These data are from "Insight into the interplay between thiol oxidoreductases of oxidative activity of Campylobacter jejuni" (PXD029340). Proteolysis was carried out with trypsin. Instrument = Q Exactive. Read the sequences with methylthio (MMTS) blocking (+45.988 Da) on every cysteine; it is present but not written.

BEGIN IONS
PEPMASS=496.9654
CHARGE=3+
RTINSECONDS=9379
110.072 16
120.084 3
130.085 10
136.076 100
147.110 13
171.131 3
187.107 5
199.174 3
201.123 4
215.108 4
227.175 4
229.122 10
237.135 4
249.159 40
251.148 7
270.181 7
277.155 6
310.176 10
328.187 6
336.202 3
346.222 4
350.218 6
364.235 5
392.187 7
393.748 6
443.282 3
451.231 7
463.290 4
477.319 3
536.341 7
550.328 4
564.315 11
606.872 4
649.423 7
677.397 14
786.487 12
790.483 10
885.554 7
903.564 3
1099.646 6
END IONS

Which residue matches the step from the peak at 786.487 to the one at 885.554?
The gap equals 99.067 and corresponds to valine (V), which has a residue mass of 99.068.

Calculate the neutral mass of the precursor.
1487.874 Da, where the mass equals 3 times (m/z − 1.00728).

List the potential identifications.
LYLDVVHLLLYK
Confidence in the match: 0.99

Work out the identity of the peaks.
110.07 immonium H | 130.09 y1-NH3 | 136.08 immonium Y | 147.11 y1 | 227.18 internal-LL | 237.14 internal-VH | 249.16 a2 | 251.15 internal-HL | 277.16 b2 | 310.18 y2 | 328.19 internal-LDV | 336.20 internal-VVH | 350.22 internal-VHL | 364.24 internal-HLL | 393.75 y6^2 | 443.28 y7^2 | 451.23 internal-DVVH | 477.32 internal-HLLL | 536.34 y4 | 550.33 y9^2 | 606.87 y10^2 | 649.42 y5 | 786.49 y6 | 885.55 y7 | 1099.65 y9

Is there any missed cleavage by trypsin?
The peptide contains none.

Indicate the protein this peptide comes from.
Citrate synthase (BG735_02655, A0A5T0PYH9), residues 83 to 94; it is shared, with other genes numbering 14.

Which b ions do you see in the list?
b2.

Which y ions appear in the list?
y1, y2, y4, y5, y6, y7, y9 and y10.